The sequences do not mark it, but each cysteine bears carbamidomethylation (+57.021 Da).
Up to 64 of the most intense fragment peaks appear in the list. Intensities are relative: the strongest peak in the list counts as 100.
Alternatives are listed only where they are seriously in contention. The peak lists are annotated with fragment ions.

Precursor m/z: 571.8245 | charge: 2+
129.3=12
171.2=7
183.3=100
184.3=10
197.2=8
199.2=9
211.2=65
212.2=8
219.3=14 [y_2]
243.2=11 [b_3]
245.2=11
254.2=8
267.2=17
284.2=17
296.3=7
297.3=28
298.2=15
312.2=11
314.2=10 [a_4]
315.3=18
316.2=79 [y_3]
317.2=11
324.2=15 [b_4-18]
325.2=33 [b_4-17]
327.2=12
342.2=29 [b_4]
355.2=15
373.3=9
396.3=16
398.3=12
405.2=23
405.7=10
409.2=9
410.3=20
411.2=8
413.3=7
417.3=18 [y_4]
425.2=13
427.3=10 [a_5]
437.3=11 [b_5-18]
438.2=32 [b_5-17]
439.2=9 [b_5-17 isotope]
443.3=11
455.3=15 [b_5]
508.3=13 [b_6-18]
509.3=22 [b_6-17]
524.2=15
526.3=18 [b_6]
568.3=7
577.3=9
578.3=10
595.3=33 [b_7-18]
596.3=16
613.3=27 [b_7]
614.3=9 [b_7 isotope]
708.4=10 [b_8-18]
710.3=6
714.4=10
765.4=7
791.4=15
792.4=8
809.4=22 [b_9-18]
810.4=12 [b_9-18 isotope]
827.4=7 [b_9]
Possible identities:
* QGGVIASITPIS | high
Modifications: none
Formula: C50H87N13O17
Calculated monoisotopic mass: 1141.6343 Da
Mass error: +0.1 ppm
Backbone bonds with an ion: 8 of 11
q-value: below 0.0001
From protein: Phycobilisome linker polypeptide (Tery_4104, Q10XB2)
Residues: 278-289
Observed mass: 1141.634 Da
Stretches of unproven order: Q1-G3, I11-S12

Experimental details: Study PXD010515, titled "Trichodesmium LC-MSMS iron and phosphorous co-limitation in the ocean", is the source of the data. Source species: Trichodesmium erythraeum IMS101. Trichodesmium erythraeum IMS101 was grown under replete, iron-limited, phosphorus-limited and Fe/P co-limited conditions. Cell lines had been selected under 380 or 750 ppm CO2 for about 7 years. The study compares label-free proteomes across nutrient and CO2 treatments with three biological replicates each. Recorded for this sample: strain: IMS101. Proteolysis: trypsin. Instrument used: Orbitrap Fusion. Fragment m/z values are accurate only to about 0.5.